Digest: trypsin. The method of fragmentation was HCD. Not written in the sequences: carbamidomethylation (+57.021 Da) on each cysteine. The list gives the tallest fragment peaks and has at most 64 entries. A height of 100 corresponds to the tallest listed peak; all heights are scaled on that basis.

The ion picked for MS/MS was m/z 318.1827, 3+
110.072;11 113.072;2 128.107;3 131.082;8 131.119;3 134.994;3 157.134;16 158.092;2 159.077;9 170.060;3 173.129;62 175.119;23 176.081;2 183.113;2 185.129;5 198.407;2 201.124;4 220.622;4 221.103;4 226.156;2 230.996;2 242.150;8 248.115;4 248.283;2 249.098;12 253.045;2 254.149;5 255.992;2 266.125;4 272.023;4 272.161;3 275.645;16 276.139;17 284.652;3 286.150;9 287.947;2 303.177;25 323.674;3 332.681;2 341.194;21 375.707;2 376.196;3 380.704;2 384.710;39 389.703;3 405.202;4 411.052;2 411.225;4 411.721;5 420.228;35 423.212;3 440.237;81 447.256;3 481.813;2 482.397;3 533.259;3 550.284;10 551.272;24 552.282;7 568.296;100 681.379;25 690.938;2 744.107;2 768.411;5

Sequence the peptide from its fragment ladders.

Precursor (3+) at m/z 318.1827: neutral mass 951.526 Da.

y ladder, starting at 19.018 for water plus a proton, read from the C-terminus:
y1 175.119: +156.101 = R
y2 303.177: +128.058 = Q
y3 440.237: +137.060 = H
y4 568.296: +128.059 = Q
y5 681.379: +113.083 = L/I
y6 768.411: +87.032 = S
Last y -> MH+ (whole peptide): 184.12 = a gap that fits A + L/I (order open)

b ladder from the N-terminus, baseline proton = 1.007:
b2 185.129: +184.122 = a gap that fits A + L/I (order open)
b3 272.161: +87.032 = S

The steps fix (184.122 Da)SLQHQR, where a mass stands for residues that they leave open. I and L are not distinguished.

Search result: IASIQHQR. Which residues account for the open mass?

Gap 184.122 -> IA (184.121)
The whole peptide comes to 951.525 Da, against 951.526 measured.

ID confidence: 0.99
Explained peaks: {"110.07": "imm H", "131.08": "internal-AS-CO", "157.13": "a2", "158.09": "y1-NH3", "159.08": "internal-AS", "173.13": "internal-SI-CO", "175.12": "y1", "183.11": "internal-SI-H2O", "185.13": "b2", "201.12": "internal-SI", "220.62": "y3++", "242.15": "internal-IQ", "254.15": "b3-H2O", "266.13": "internal-QH", "272.16": "b3", "276.14": "y4-NH3++", "284.65": "y4++", "286.15": "y2-NH3", "303.18": "y2", "332.68": "y5-NH3++", "341.19": "y5++", "375.71": "y6-H2O++", "376.20": "y6-NH3++", "384.71": "y6++", "411.23": "y7-H2O++", "420.23": "y7++", "423.21": "y3-NH3", "440.24": "y3", "550.28": "y4-H2O", "551.27": "y4-NH3", "568.30": "y4", "681.38": "y5", "768.41": "y6"}